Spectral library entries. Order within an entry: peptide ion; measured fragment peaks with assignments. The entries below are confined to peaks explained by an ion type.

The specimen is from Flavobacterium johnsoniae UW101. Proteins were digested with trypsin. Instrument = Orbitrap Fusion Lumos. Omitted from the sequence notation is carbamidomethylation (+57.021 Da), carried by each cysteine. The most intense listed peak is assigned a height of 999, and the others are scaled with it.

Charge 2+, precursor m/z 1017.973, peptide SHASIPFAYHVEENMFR
197.102 118 a2
225.097 793 b2
296.134 524 b3
316.164 121 internal PFA
365.155 599 b4-18
383.166 449 b4
478.239 316 b5-18
567.268 101 y4
696.308 104 y5
715.350 113 internal PFAYHV
825.353 154 y6
924.417 179 y7
1061.471 113 y8
1295.568 138 y10
1442.636 88 y11
1522.690 128 y12-17
1539.693 999 y12
Confidence: 0.99

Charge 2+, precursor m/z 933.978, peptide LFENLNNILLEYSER
158.091 95 y1-17
175.118 364 y1
200.138 146 internal NL-28
226.081 96 internal EN-18
228.133 148 internal NL
229.092 102 internal NN
233.164 642 a2
243.133 89 internal LE
244.092 183 internal EN
261.158 310 b2
277.117 229 internal FE
287.135 97 y2-17
339.162 72 internal ENL-18
341.217 122 internal NIL
342.176 135 internal NLN
357.174 96 internal ENL
374.166 96 y3-17
390.201 184 b3
391.159 288 internal FEN
391.192 139 y3
455.258 115 internal LNNI
476.248 108 a4
504.242 132 b4
554.255 446 y4
683.297 402 y5
796.380 496 y6
828.387 100 b7-17
909.463 999 y7
1022.547 475 y8
1136.588 477 y9
1250.629 870 y10
1363.712 343 y11
1477.751 248 y12
1606.810 109 y13
Confidence: 0.99

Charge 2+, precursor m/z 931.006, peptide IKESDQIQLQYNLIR
158.090 27 y1-17
175.118 362 y1
225.158 47 b2-17
240.133 147 internal KE-18
242.148 56 internal QI
242.185 229 b2
244.091 61 internal DQ
258.143 43 internal KE
271.174 59 y2-17
278.113 48 internal YN
288.201 92 y2
313.114 50 internal SDQ-18
331.123 111 internal SDQ
353.216 80 b3-18
370.206 77 internal QIQ
371.227 278 b3
391.195 65 internal YNL
401.285 57 y3
406.171 38 internal QYN
458.259 38 b4
460.164 98 internal ESDQ
460.201 118 internal KESD
498.301 63 y4-17
515.327 163 y4
573.288 66 b5
678.389 310 y5
683.333 62 b6-18
684.318 48 b6-17
701.343 100 b6
786.429 67 a7
789.424 62 y6-17
806.446 405 y6
814.422 89 b7
874.466 82 y14^2+
919.529 633 y7
942.485 65 b8
1030.562 203 y8-17
1047.587 999 y8
1160.671 572 y9
1271.701 238 y10-17
1288.725 629 y10
1403.753 282 y11
1472.775 57 y12-18
1473.757 86 y12-17
1490.783 524 y12
1601.813 112 y13-18
1619.823 595 y13
Confidence: 0.99

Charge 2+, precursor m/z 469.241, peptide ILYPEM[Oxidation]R
136.075 453 immonium Y
175.118 108 y1
199.179 933 a2
227.101 28 internal PE
227.174 475 b2
242.629 57 y4-64^2+
258.155 199 y2-64
274.627 231 y4^2+
322.153 95 y2
324.160 22 y5-64^2+
356.159 70 y5^2+
387.196 45 y3-64
390.163 16 internal YPE
434.166 27 y3-17
451.194 67 y3
484.249 755 y4-64
548.247 665 y4
647.311 999 y5-64
711.309 430 y5
760.394 239 y6-64
824.392 90 y6
Confidence: 0.99

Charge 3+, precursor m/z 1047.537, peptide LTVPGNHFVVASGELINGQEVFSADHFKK
187.143 303 a2
197.128 745 b2-18
215.138 513 b2
269.123 227 internal PGN
274.102 288 internal SGE
275.206 231 y2
285.155 163 internal ING
296.196 475 b3-18
300.129 163 internal NGQ
315.129 159 internal GQE
406.182 379 internal PGNH
422.274 257 y3
429.171 173 internal NGQE
553.250 661 internal PGNHF
559.333 964 y4
652.318 797 internal PGNHFV
674.359 310 y5
719.382 171 b7
745.395 701 y6
832.428 821 y7
866.447 303 b8
961.486 171 y8-18
965.516 485 b9
979.494 999 y8
1064.583 477 b10
1078.559 604 y9
1135.615 359 b11
1189.586 251 y10-18
1190.587 274 y10-17
1207.603 654 y10
1208.602 954 y10 isotope
1392.682 678 y12
1408.710 807 b14
1506.724 841 y13
1521.797 335 b15
1619.805 196 y14
1620.807 248 y14 isotope
Confidence: 0.99